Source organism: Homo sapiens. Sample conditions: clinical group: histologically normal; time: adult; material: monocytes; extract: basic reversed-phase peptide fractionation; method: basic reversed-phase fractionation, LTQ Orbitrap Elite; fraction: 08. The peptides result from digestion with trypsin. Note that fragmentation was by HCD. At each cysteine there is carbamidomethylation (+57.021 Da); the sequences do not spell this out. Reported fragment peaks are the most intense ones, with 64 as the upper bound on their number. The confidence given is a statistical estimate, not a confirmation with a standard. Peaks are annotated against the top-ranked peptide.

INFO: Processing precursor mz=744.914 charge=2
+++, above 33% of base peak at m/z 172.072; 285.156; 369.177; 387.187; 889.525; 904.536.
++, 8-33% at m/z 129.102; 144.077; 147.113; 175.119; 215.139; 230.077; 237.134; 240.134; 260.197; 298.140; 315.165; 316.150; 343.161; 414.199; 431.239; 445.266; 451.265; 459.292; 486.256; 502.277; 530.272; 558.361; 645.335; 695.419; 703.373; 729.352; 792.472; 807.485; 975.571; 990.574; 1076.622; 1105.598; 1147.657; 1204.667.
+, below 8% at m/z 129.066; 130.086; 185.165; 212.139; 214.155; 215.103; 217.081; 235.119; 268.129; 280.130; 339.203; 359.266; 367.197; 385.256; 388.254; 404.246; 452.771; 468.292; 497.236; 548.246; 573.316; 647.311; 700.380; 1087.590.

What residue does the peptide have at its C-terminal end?
K = lysine.

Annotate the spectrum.
147.113 y(1), 260.197 y(2), 388.254 y(4), 459.292 y(5), 558.361 y(6), 695.419 y(7), 792.472 y(8), 889.525 y(9), 445.266 y(9) 2+, 990.574 y(10), 1105.598 y(11), 1204.667 y(12), 172.072 b(1), 285.156 b(2), 129.102 y(1)-H2O, 130.086 y(1)-NH3, 1087.590 y(11)-H2O, 268.129 b(2)-NH3, 367.197 b(3)-NH3, 144.077 a(1), 129.066 int AG, 215.103 int VD, 217.081 int DT, 235.119 int PH, 237.134 int HV, 298.140 int VDT-H2O, 316.150 int VDT, 431.239 int PPHV, 502.277 int PPHVA, 573.316 int PPHVAA

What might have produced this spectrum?
(+43.01)-QIVDTPPHVAAGLK (99%)

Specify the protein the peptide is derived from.
Splicing factor 45 (RBM17, Q96I25), residues 67 to 80.

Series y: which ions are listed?
y1, y2, y4, y5, y6, y7, y8, y9, y10, y11 and y12.